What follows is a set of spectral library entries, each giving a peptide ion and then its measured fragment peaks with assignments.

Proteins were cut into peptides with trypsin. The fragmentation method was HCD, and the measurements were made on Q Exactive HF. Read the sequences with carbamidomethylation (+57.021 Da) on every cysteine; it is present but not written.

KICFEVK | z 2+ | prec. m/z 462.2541
#1 [120.081,251] (imm F)
#2 [129.102,1000] (y1-H2O)
#3 [130.086,337] (y1-NH3)
#4 [136.076,268]
#5 [141.102,29]
#6 [143.118,100]
#7 [147.113,461] (y1)
#8 [155.081,32]
#9 [169.097,64]
#10 [173.092,95]
#11 [173.128,33]
#12 [175.119,92]
#13 [185.164,58]
#14 [197.165,118]
#15 [199.180,34]
#16 [201.087,47]
#17 [201.123,33]
#18 [210.026,26]
#19 [214.192,28] (a2)
#20 [219.150,26]
#21 [244.165,29]
#22 [246.182,148] (y2)
#23 [248.162,50]
#24 [274.122,58]
#25 [277.119,32]
#26 [280.112,46]
#27 [294.181,63]
#28 [308.106,82]
#29 [357.217,33] (y3-H2O)
#30 [359.029,37]
#31 [375.227,29] (y3)
#32 [437.149,167] (int. CFE)
#33 [522.303,43]
#34 [536.217,34] (int. CFEV)
#35 [550.224,34]
#36 [678.327,37] (b5)
#37 [682.323,131] (y5)
#38 [712.301,32]
#39 [722.407,27]
#40 [795.407,89] (y6)
ID confidence: almost certain, 99%

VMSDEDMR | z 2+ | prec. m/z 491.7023
#1 [120.081,556]
#2 [127.086,57]
#3 [129.102,392]
#4 [130.086,116]
#5 [136.076,810]
#6 [141.102,70]
#7 [143.082,43]
#8 [143.118,70]
#9 [147.113,163]
#10 [155.118,1000]
#11 [158.091,66] (y1-NH3)
#12 [169.097,69]
#13 [173.129,42]
#14 [175.119,374] (y1)
#15 [185.165,100]
#16 [186.124,281]
#17 [203.121,815] (a2)
#18 [219.080,40] (int. MS)
#19 [231.117,112] (b2)
#20 [235.145,40]
#21 [237.123,58]
#22 [244.165,57]
#23 [246.155,37]
#24 [283.144,102]
#25 [289.130,47] (y2-NH3)
#26 [306.159,668] (y2)
#27 [317.192,45]
#28 [421.188,56] (y3)
#29 [550.228,157] (y4)
#30 [589.317,39]
#31 [640.340,94]
#32 [665.254,76] (y5)
#33 [671.322,108]
#34 [676.329,79]
#35 [704.338,130]
#36 [752.287,735] (y6)
#37 [768.333,44]
#38 [834.391,54]
#39 [868.421,46]
#40 [883.327,225] (y7)
ID confidence: almost certain, 99%

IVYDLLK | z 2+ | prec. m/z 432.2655
#1 [120.081,338]
#2 [129.102,296] (y1-H2O)
#3 [130.065,181]
#4 [130.086,187] (y1-NH3)
#5 [136.076,255] (imm Y)
#6 [143.118,141]
#7 [147.113,356] (y1)
#8 [157.133,586]
#9 [158.093,60]
#10 [159.092,133]
#11 [159.140,328]
#12 [171.077,103]
#13 [171.112,70]
#14 [173.129,72]
#15 [175.119,373]
#16 [185.130,320]
#17 [185.165,1000] (a2)
#18 [188.138,110]
#19 [199.180,79]
#20 [201.124,104]
#21 [213.160,178] (b2)
#22 [219.080,64]
#23 [228.638,54]
#24 [244.157,60]
#25 [260.197,244] (y2)
#26 [271.177,64]
#27 [279.098,193]
#28 [373.279,105] (y3)
#29 [378.167,173] (int. VYD)
#30 [387.271,196]
#31 [392.182,248] (int. YDL)
#32 [488.305,61] (y4)
#33 [506.315,123]
#34 [651.371,304] (y5)
#35 [675.411,130]
#36 [676.414,203]
#37 [677.419,244]
#38 [678.423,526]
#39 [748.460,121]
#40 [749.460,702]
ID confidence: almost certain, 98%

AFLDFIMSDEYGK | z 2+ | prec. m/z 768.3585
#1 [120.081,1000] (imm F)
#2 [129.102,171] (y1-H2O)
#3 [130.086,48] (y1-NH3)
#4 [136.076,161] (imm Y)
#5 [147.113,83] (y1)
#6 [186.124,41] (y2-H2O)
#7 [191.118,938] (a2)
#8 [199.181,120]
#9 [201.124,43] (int. LD-CO)
#10 [204.134,167] (y2)
#11 [216.098,108]
#12 [217.136,33]
#13 [219.113,566] (b2)
#14 [227.176,102]
#15 [229.118,92] (int. LD)
#16 [233.165,131] (int. FL-CO)
#17 [235.108,35] (int. DF-CO)
#18 [245.077,31] (int. DE)
#19 [261.161,77] (int. FL)
#20 [263.102,72] (int. DF)
#21 [287.176,37]
#22 [321.159,44]
#23 [332.111,57] (int. SDE)
#24 [332.198,68] (b3)
#25 [334.146,44]
#26 [367.198,221] (y3)
#27 [376.187,248] (int. FLD)
#28 [447.226,90] (b4)
#29 [463.151,62] (int. MSDE)
#30 [478.231,62] (y4-H2O)
#31 [496.242,80] (y4)
#32 [566.300,32] (a5)
#33 [594.285,31] (b5)
#34 [611.266,61] (y5)
#35 [698.298,154] (y6)
#36 [829.341,241] (y7)
#37 [942.420,119] (y8)
#38 [1089.487,78] (y9)
#39 [1204.522,99] (y10)
#40 [1317.605,47] (y11)
ID confidence: almost certain, 99%

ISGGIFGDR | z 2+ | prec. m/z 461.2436
#1 [120.081,718] (imm F)
#2 [129.102,143]
#3 [130.086,55]
#4 [136.075,244]
#5 [142.123,37]
#6 [143.118,93]
#7 [147.113,97]
#8 [158.092,40] (y1-NH3)
#9 [169.098,44]
#10 [173.128,151] (a2)
#11 [175.119,244] (y1)
#12 [187.122,28]
#13 [187.144,1000]
#14 [187.166,29]
#15 [191.118,523]
#16 [197.129,28]
#17 [201.123,82] (b2)
#18 [215.139,159]
#19 [219.113,271]
#20 [223.108,41]
#21 [228.635,85]
#22 [233.165,31]
#23 [244.165,29]
#24 [251.151,27]
#25 [284.160,35]
#26 [288.203,31]
#27 [330.159,28]
#28 [374.240,40]
#29 [426.219,28]
#30 [439.266,51]
#31 [456.294,146]
#32 [494.234,68] (y4)
#33 [588.344,57]
#34 [589.349,206]
#35 [619.355,29]
#36 [664.343,29] (y6)
#37 [702.433,48]
#38 [706.390,282]
#39 [721.361,106] (y7)
#40 [808.394,175] (y8)
ID confidence: almost certain, 99%